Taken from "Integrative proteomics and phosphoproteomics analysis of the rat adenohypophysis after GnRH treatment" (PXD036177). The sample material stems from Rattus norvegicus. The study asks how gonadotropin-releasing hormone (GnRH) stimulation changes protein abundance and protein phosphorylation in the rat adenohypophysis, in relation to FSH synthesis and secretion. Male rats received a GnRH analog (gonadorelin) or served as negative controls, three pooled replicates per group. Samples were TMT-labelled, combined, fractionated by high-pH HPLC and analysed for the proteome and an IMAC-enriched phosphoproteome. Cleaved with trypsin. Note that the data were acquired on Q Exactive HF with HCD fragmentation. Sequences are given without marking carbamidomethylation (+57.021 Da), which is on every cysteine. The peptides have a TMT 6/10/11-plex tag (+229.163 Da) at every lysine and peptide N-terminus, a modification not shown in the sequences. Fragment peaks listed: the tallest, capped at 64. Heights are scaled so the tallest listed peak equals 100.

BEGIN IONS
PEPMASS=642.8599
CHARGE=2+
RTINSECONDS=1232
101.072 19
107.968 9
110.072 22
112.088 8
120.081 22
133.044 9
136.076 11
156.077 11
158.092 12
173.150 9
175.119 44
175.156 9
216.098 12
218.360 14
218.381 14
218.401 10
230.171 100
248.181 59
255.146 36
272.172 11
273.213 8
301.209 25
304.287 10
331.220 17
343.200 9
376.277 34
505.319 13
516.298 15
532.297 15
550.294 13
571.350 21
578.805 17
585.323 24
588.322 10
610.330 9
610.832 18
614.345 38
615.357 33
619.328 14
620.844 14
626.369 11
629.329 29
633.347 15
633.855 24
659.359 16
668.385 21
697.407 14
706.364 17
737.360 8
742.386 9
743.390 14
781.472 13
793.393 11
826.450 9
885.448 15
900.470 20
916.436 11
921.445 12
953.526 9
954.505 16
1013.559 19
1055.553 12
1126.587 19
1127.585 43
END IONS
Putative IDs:
- TQEAPSGLPR [0.99]
Chemical formula: C52[13C]4H94N15[15N]O18
Calculated monoisotopic mass: 1283.7037 Da
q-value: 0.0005
Organism: Rattus norvegicus
Observed mass: 1283.705 Da
Stretches of unproven order: P5-G7
Ion assignments:
y1: 175.119
y2: 272.172
y6: 626.369
y7: 697.407
y8: 826.450
y9: 954.505
b1: 331.220
b3: 588.322
b4: 659.359
b7: 900.470
b8: 1013.559
y1-NH3: 158.092
y2-NH3: 255.146
parent-H2O++: 633.855
immonium Q: 101.072
immonium R-NH3: 112.088
whole tag: 230.171